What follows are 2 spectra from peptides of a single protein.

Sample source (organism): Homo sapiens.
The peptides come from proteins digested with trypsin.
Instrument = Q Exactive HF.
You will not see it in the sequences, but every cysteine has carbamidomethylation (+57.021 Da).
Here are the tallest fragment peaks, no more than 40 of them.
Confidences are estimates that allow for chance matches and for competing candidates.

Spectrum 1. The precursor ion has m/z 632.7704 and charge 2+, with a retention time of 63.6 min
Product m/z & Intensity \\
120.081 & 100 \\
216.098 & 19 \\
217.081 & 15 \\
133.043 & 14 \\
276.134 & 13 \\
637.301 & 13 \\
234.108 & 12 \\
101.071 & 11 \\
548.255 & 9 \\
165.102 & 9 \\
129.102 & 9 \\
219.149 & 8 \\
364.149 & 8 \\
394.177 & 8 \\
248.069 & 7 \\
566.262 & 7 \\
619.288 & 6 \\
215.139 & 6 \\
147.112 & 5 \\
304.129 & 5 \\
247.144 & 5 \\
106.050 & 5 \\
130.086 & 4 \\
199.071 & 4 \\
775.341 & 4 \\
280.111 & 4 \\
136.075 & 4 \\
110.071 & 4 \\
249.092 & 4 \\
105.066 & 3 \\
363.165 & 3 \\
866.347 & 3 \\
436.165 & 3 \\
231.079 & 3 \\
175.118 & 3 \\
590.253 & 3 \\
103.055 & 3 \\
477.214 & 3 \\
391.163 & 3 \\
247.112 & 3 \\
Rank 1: FVM(ox)TAASCFQS 0.99
Peak identities:
mz,ion
106.05,y1+
234.11,y2+
247.14,b2+
394.18,b3+
566.26,b5+
637.30,b6+
216.10,y2-H2O+
217.08,y2-NH3+
363.17,y3-H2O+
364.15,y3-NH3+
477.21,b4-H2O+
548.26,b5-H2O+
619.29,b6-H2O+
866.35,b8-H2O+
219.15,a2+
231.08,internal-M(ox)T-H2O
247.11,internal-VM(ox)
248.07,internal-SC
249.09,internal-M(ox)T
276.13,internal-FQ
391.16,internal-M(ox)TAA
436.17,internal-CFQ
101.07,immonium Q
120.08,immonium F
133.04,immonium C(cam)

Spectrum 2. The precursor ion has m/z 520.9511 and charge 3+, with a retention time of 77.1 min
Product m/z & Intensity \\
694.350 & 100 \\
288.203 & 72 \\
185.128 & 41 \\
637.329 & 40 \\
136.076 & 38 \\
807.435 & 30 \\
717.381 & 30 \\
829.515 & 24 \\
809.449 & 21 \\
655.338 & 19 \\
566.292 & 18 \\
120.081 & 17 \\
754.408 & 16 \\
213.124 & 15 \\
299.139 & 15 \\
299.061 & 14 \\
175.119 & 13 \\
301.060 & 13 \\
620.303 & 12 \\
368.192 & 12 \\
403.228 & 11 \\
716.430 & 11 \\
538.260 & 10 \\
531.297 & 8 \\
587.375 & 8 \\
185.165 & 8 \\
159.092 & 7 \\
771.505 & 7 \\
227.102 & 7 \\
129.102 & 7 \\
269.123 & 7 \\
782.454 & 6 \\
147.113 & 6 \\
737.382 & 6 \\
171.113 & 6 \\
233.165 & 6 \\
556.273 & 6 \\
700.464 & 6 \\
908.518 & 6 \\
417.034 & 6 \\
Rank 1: NPGVSTVVLGAYDLR 0.99
Peak identities:
mz,ion
175.12,y1+
288.20,y2+
403.23,y3+
566.29,y4+
637.33,y5+
694.35,y6+
807.44,y7+
269.12,b3+
368.19,b4+
556.27,b6+
655.34,b7+
754.41,b8+
620.30,y5-NH3+
538.26,b6-H2O+
737.38,b8-NH3+
171.11,internal-LG
136.08,immonium Y

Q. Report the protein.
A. Azurocidin (AZU1, P20160).

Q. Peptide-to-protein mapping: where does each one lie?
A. FVMTAASCFQS (61-71), NPGVSTVVLGAYDLR (73-87).

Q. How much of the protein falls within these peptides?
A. 10% of the protein: 26 of 251 residues.